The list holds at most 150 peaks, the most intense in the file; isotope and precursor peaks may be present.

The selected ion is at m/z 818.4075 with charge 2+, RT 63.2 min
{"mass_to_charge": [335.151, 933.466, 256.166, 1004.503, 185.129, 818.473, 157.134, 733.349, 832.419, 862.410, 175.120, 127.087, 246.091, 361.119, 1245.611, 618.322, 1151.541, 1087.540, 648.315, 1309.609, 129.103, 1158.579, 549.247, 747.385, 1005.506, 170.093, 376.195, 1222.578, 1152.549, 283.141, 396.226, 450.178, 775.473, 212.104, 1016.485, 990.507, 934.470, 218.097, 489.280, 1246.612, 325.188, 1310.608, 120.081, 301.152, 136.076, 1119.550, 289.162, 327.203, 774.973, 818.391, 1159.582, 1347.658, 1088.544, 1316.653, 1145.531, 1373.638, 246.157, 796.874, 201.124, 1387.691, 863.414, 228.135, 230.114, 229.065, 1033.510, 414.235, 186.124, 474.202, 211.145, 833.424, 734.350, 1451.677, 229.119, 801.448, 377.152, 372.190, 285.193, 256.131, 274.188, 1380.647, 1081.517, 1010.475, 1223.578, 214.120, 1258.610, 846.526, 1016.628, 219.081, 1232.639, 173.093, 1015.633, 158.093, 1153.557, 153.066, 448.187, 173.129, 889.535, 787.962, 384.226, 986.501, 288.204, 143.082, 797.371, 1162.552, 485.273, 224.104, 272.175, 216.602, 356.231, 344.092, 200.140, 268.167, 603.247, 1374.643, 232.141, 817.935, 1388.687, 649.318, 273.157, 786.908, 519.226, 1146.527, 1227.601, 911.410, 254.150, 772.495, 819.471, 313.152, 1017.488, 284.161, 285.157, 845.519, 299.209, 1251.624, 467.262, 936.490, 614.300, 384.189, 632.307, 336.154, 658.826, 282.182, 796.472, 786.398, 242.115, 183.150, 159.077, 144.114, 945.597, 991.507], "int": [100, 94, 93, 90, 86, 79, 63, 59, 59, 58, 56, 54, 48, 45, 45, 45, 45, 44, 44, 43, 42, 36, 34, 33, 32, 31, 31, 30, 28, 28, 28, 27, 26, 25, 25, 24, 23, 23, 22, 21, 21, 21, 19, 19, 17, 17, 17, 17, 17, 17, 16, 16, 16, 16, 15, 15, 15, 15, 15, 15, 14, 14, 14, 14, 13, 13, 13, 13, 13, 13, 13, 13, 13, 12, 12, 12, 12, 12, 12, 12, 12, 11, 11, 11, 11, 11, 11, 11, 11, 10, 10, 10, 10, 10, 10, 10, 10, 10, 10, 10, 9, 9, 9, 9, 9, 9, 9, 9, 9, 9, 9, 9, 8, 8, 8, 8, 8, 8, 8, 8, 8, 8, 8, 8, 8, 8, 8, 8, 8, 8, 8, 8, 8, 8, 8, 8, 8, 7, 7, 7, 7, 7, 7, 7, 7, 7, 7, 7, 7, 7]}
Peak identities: 933.466 (y9), 256.166 (b3), 1004.503 (y10), 185.129 (b2), 157.134 (a2), 733.349 (y7), 832.419 (y8), 175.120 (y1), 1245.611 (y13-CH4SO), 618.322 (y6), 1151.541 (y11), 1087.540 (y11-CH4SO), 1309.609 (y13), 1158.579 (y12-CH4SO), 1005.506 (y10+i), 376.195 (y4), 1222.578 (y12), 1152.549 (y11+i), 396.226 (b5-H2O), 212.104 (int AAS-H2O), 934.470 (y9+i), 489.280 (y5), 1246.612 (y13-CH4SO+i), 1310.608 (y13+i), 301.152 (int AASA), 289.162 (y3), 327.203 (b4), 1159.582 (y12-CH4SO+i), 1347.658 (b14), 1088.544 (y11-CH4SO+i), 1316.653 (y14-CH4SO), 1387.691 (y15-CH4SO), 230.114 (int AAS), 414.235 (b5), 833.424 (y8+i), 734.350 (y7+i), 1451.677 (y15), 377.152 (int ASAM[+15.9949]), 1380.647 (y14), 1223.578 (y12+i), 158.093 (y1-NH3), 1153.557 (y11+2i), 986.501 (y10-H2O), 485.273 (b6), 232.141 (y2), 1388.687 (y15-CH4SO+i), 299.209 (a4), 467.262 (b6-H2O), 614.300 (b7-H2O), 632.307 (b7)
Peptide: AIAASAM[+15.9949]ATVDELSGGR 99%
Mods: oxidation on M7 | Formula: C66H114N20O26S | From protein: 5,10-methylenetetrahydromethanopterin reductase (mer, A0A7J9P8K4) | Position in protein: 71-87 | Taxon: Methanococcus maripaludis | Peptide ends: one end was not made by the enzyme

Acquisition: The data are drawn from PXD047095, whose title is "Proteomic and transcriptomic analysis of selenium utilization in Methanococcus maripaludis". The sample material stems from Methanococcus maripaludis. Experimental condition: strain: JJ (DSM 2067); genome: CP026606; material: cells; medium: McSe medium. The peptides come from proteins digested with trypsin. Measured on Q Exactive (HCD).